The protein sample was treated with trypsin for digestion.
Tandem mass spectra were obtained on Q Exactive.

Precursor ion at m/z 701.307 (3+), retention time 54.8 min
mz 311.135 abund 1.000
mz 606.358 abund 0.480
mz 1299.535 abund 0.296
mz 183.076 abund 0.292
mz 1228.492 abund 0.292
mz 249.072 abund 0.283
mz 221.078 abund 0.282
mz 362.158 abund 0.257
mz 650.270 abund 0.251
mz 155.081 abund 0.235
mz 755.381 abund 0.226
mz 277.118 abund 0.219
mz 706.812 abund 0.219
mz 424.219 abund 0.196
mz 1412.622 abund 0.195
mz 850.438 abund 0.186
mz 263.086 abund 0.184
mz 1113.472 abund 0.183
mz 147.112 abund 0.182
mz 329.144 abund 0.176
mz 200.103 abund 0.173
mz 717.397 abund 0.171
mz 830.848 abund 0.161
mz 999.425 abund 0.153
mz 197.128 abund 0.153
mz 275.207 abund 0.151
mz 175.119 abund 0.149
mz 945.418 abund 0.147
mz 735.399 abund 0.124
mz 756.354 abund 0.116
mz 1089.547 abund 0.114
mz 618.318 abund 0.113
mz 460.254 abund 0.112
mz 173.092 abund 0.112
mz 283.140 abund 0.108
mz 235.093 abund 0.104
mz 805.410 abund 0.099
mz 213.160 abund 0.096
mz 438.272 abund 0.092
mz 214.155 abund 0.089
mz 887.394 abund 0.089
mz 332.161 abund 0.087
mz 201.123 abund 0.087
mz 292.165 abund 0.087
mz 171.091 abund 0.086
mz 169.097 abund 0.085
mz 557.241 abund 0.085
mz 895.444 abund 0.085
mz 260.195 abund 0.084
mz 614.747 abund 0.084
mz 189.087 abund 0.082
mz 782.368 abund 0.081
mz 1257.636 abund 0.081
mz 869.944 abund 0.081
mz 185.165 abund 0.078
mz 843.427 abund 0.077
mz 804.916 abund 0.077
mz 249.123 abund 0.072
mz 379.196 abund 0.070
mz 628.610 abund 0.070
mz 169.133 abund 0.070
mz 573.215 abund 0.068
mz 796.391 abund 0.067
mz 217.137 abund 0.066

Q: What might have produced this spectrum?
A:
#1 EAQLC(mmts)VLADNC(mmts)DEPAYKK	99%

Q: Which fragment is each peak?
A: 147.112 [y1]; 275.207 [y2]; 438.272 [y3]; 606.358 [y5]; 735.399 [y6]; 850.438 [y7]; 999.425 [y8]; 1113.472 [y9]; 557.241 [y9^2]; 1228.492 [y10]; 614.747 [y10^2]; 1299.535 [y11]; 650.270 [y11^2]; 1412.622 [y12]; 706.812 [y12^2]; 756.354 [y13^2]; 830.848 [y14^2]; 887.394 [y15^2]; 329.144 [b3]; 717.397 [y6-H2O]; 183.076 [b2-H2O]; 311.135 [b3-H2O]; 424.219 [b4-H2O]; 573.215 [b5-H2O]; 173.092 [a2]; 169.097 [internal PA]; 185.165 [internal VL-CO]; 200.103 [internal AQ]; 213.160 [internal VL]; 221.078 [internal C(mmts)V-CO]; 235.093 [internal LC(mmts)-CO]; 249.072 [internal C(mmts)V]; 263.086 [internal LC(mmts)]; 292.165 [internal YK]; 332.161 [internal PAY]; 362.158 [internal LC(mmts)V]; 460.254 [internal PAYK]